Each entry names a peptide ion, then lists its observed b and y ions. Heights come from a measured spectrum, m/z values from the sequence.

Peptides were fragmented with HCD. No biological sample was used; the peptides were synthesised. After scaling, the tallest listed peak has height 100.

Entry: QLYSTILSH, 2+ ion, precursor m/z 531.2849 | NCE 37
> pic 156.077 / 100 = y1
> pic 242.150 / 6 = b2
> pic 243.109 / 47 = y2
> pic 356.193 / 18 = y3
> pic 405.213 / 2 = b3
> pic 469.277 / 8 = y4
> pic 570.325 / 8 = y5
> pic 657.357 / 12 = y6
> pic 820.420 / 7 = y7
> pic 906.493 / 1 = b8

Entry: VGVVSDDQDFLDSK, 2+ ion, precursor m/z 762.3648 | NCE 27
> pic 147.113 / 3 = y1
> pic 157.097 / 10 = b2
> pic 234.145 / 13 = y2
> pic 256.166 / 60 = b3
> pic 349.172 / 13 = y3
> pic 355.234 / 10 = b4
> pic 442.266 / 1 = b5
> pic 462.256 / 9 = y4
> pic 557.293 / 2 = b6
> pic 585.251 / 2 = y10^2
> pic 609.324 / 10 = y5
> pic 634.786 / 11 = y11^2
> pic 672.320 / 1 = b7
> pic 684.320 / 2 = y12^2
> pic 712.831 / 1 = y13^2
> pic 724.351 / 7 = y6
> pic 800.378 / 1 = b8
> pic 852.410 / 8 = y7
> pic 915.405 / 2 = b9
> pic 967.437 / 13 = y8
> pic 1062.474 / 1 = b10
> pic 1082.464 / 33 = y9
> pic 1169.496 / 100 = y10
> pic 1175.558 / 1 = b11
> pic 1268.564 / 40 = y11
> pic 1290.585 / 2 = b12
> pic 1367.633 / 2 = y12
> pic 1424.654 / 5 = y13

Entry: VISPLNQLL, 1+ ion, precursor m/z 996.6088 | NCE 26
> pic 132.102 / 1 = y1
> pic 213.160 / 1 = b2
> pic 245.186 / 1 = y2
> pic 300.192 / 2 = b3
> pic 373.245 / 2 = y3
> pic 397.245 / 2 = b4
> pic 487.287 / 8 = y4
> pic 510.329 / 4 = b5
> pic 600.372 / 1 = y5
> pic 624.372 / 15 = b6
> pic 697.424 / 100 = y6
> pic 752.430 / 40 = b7
> pic 784.456 / 50 = y7
> pic 865.514 / 40 = b8
> pic 897.540 / 1 = y8

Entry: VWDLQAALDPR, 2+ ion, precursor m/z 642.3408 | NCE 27
> pic 175.119 / 2 = y1
> pic 272.172 / 100 = y2
> pic 286.155 / 20 = b2
> pic 387.199 / 4 = y3
> pic 401.182 / 31 = b3
> pic 500.283 / 4 = y4
> pic 514.266 / 5 = b4
> pic 571.320 / 11 = y5
> pic 592.807 / 2 = y10^2
> pic 642.325 / 13 = b5
> pic 713.362 / 5 = b6
> pic 770.416 / 23 = y7
> pic 784.399 / 4 = b7
> pic 883.500 / 12 = y8
> pic 897.483 / 2 = b8
> pic 998.527 / 35 = y9
> pic 1012.510 / 2 = b9
> pic 1184.606 / 2 = y10

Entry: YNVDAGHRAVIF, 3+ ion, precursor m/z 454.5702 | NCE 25
> pic 166.086 / 100 = y1
> pic 278.114 / 43 = b2
> pic 279.170 / 19 = y2
> pic 371.722 / 4 = y6^2
> pic 377.182 / 3 = b3
> pic 400.232 / 1 = y7^2
> pic 435.751 / 13 = y8^2
> pic 457.217 / 5 = b8^2
> pic 492.209 / 3 = b4
> pic 492.736 / 36 = b9^2
> pic 493.264 / 32 = y9^2
> pic 542.270 / 80 = b10^2
> pic 542.799 / 87 = y10^2
> pic 598.812 / 26 = b11^2
> pic 599.820 / 77 = y11^2
> pic 605.377 / 4 = y5
> pic 742.436 / 6 = y6
> pic 799.457 / 6 = y7
> pic 870.494 / 6 = y8
> pic 985.521 / 12 = y9
> pic 1083.533 / 3 = b10

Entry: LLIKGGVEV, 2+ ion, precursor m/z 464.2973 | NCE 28
> pic 118.086 / 42 = y1
> pic 227.175 / 43 = b2
> pic 247.129 / 5 = y2
> pic 340.259 / 3 = b3
> pic 405.758 / 2 = b8^2
> pic 460.240 / 3 = y5
> pic 468.354 / 1 = b4
> pic 525.376 / 1 = b5
> pic 582.397 / 7 = b6
> pic 588.335 / 22 = y6
> pic 681.466 / 28 = b7
> pic 701.419 / 100 = y7
> pic 810.508 / 31 = b8
> pic 814.503 / 22 = y8

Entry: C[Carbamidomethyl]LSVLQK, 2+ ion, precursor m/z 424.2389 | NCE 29
> pic 147.113 / 21 = y1
> pic 274.122 / 20 = b2
> pic 275.171 / 22 = y2
> pic 287.682 / 1 = y5^2
> pic 344.224 / 1 = y6^2
> pic 361.154 / 10 = b3
> pic 388.255 / 34 = y3
> pic 460.222 / 3 = b4
> pic 487.324 / 12 = y4
> pic 573.307 / 2 = b5
> pic 574.356 / 100 = y5
> pic 687.440 / 15 = y6